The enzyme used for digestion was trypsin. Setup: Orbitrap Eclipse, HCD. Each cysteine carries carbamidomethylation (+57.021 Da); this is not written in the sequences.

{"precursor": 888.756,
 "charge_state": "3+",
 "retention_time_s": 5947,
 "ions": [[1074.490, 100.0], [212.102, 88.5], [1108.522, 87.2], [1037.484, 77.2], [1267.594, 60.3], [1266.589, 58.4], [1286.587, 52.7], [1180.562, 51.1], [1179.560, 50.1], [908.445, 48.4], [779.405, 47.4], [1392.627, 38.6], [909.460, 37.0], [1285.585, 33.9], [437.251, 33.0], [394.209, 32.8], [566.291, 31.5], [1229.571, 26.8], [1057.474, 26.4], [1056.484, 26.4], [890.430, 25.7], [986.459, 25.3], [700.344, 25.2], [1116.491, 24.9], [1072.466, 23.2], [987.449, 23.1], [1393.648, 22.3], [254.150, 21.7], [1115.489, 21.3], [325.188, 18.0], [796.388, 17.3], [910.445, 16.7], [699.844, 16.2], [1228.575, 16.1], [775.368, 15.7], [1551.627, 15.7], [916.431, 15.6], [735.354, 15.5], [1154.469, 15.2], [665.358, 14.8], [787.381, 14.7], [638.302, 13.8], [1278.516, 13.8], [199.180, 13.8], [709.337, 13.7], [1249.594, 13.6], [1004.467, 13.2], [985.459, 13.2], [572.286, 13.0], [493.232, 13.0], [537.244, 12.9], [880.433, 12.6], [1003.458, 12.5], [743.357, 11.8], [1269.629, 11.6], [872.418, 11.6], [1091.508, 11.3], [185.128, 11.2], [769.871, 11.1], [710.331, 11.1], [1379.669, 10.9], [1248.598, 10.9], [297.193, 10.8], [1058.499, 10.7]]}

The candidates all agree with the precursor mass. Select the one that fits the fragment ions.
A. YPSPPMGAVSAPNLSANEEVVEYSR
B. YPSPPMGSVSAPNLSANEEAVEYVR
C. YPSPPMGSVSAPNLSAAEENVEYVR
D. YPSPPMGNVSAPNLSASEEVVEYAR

C; YPSPPMGSVSAPNLSAAEENVEYVR.

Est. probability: 0.99
Assigned peaks: 212.102 is int(PN), 325.188 is int(PNL), 437.251 is y3, 566.291 is y4, 665.358 is y5, 779.405 is y6, 787.381 is y14-NH3^2+, 890.430 is y7-H2O, 908.445 is y7, 916.431 is b9, 1003.458 is b10, 1004.467 is b10 13C, 1037.484 is y8, 1056.484 is b11-H2O, 1074.490 is b11, 1091.508 is y9-NH3, 1108.522 is y9, 1179.560 is y10, 1180.562 is y10 13C, 1248.598 is y11-H2O, 1249.594 is y11-H2O 13C, 1266.589 is y11, 1267.594 is b13-H2O, 1285.585 is b13, 1286.587 is b13 13C, 1379.669 is y12